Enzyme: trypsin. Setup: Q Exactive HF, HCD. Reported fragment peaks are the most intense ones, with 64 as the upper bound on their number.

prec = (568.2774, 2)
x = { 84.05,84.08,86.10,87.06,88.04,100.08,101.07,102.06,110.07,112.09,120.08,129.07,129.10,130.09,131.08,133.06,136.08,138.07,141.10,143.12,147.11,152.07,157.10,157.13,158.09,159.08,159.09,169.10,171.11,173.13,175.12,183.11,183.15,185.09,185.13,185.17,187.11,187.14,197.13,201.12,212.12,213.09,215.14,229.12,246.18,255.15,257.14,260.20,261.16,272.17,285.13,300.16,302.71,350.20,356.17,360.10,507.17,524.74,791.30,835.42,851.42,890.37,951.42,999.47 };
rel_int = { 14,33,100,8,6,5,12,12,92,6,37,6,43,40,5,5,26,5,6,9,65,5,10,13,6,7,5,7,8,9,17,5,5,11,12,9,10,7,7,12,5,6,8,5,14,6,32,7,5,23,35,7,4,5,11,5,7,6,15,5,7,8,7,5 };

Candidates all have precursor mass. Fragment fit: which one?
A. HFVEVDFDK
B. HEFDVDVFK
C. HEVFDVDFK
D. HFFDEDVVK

D, which is HFFDEDVVK. b and y ion matches: 3 for A, 1 for B, 1 for C and 6 for D.

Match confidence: 98%
Assigned peaks: 110.07 imm(H), 147.11 y1, 129.10 y1-H2O, 130.09 y1-NH3, 120.08 imm(F), 285.13 b2, 84.08 imm(K-NH3), 257.14 a2, 791.30 b6, 246.18 y2, 84.05 imm(E-H2O), 102.06 imm(E), 890.37 b7, 851.42 y7, 507.17 internal FDED, 88.04 imm(D), 360.10 internal DED